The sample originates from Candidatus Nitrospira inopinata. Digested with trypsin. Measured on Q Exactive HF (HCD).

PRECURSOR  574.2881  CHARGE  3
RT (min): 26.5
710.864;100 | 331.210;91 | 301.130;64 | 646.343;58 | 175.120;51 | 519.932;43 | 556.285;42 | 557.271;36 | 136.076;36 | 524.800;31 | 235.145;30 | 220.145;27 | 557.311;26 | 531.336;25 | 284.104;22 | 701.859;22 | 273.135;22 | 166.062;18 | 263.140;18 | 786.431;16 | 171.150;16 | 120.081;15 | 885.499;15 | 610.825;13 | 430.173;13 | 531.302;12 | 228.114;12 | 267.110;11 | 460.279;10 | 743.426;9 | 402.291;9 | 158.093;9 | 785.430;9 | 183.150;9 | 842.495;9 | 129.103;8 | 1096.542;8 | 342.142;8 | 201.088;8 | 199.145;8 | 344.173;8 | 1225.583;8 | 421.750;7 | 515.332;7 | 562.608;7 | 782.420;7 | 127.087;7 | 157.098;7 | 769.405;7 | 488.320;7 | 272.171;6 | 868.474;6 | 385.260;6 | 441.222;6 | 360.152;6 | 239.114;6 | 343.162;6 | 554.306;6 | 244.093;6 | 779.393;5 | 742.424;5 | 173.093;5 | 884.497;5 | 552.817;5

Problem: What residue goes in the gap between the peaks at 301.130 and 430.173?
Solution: The peaks are 129.043 apart, matching glutamate (E) with residue mass 129.043.

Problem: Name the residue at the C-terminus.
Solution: Arginine, R.

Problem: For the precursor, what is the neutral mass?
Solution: It is 1719.842 Da, since (m/z − 1.00728) × 3 gives that value.

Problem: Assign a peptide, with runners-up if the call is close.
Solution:
  YHEAGDETFRLLNR, 0.99

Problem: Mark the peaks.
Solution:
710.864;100 y12++ | 331.210;91 none | 301.130;64 b2 | 646.343;58 y11++ | 175.120;51 y1 | 519.932;43 y13+++ | 556.285;42 none | 557.271;36 none | 136.076;36 Imm-Y | 524.800;31 y8++ | 235.145;30 none | 220.145;27 none | 557.311;26 none | 531.336;25 none | 284.104;22 none | 701.859;22 y12-H2O++ | 273.135;22 a2 | 166.062;18 none | 263.140;18 none | 786.431;16 none | 171.150;16 none | 120.081;15 Imm-F | 885.499;15 none | 610.825;13 y10++ | 430.173;13 b3 | 531.302;12 none | 228.114;12 none | 267.110;11 int HE | 460.279;10 y7++ | 743.426;9 none | 402.291;9 none | 158.093;9 y1-NH3 | 785.430;9 none | 183.150;9 none | 842.495;9 none | 129.103;8 none | 1096.542;8 none | 342.142;8 none | 201.088;8 int EA | 199.145;8 none | 344.173;8 none | 1225.583;8 none | 421.750;7 none | 515.332;7 y4 | 562.608;7 none | 782.420;7 none | 127.087;7 none | 157.098;7 none | 769.405;7 none | 488.320;7 none | 272.171;6 none | 868.474;6 none | 385.260;6 none | 441.222;6 none | 360.152;6 none | 239.114;6 int HE-CO | 343.162;6 none | 554.306;6 none | 244.093;6 int AGD | 779.393;5 y13++ | 742.424;5 none | 173.093;5 int EA-CO | 884.497;5 none | 552.817;5 none